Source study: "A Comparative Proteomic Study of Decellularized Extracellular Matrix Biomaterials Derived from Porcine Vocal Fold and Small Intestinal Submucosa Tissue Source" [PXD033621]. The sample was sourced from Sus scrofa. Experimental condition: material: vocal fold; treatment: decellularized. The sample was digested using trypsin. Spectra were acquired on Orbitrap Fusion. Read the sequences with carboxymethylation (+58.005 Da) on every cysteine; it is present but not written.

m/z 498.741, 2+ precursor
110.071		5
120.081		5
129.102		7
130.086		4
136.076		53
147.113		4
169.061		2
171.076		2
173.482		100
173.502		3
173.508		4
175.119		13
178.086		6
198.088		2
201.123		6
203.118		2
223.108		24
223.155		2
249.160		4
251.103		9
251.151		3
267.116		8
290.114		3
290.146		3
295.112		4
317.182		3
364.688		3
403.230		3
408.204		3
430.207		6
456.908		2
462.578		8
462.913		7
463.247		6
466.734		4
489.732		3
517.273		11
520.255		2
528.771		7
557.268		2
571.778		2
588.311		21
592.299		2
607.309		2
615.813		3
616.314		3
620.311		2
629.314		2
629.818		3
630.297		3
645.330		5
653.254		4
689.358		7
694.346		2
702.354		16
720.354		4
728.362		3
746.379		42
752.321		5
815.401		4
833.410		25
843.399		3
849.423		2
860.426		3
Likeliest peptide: YSGTANLDR (99%)
Molecular formula: C41H65N13O16; Theoretical neutral mass: 995.4672 Da; Backbone bonds with an ion: 8 of 8; Observed mass: 995.467 Da
Identified fragments: 175.119 (y1) | 290.146 (y2) | 403.230 (y3) | 517.273 (y4) | 588.311 (y5) | 689.358 (y6) | 746.379 (y7) | 833.410 (y8) | 251.103 (b2) | 728.362 (y7-18) | 364.688 (y7-18^2+) | 815.401 (y8-18) | 408.204 (y8-18^2+) | 290.114 (b3-18) | 223.108 (a2) | 489.732 (parent-18^2+) | 136.076 (imm(Y))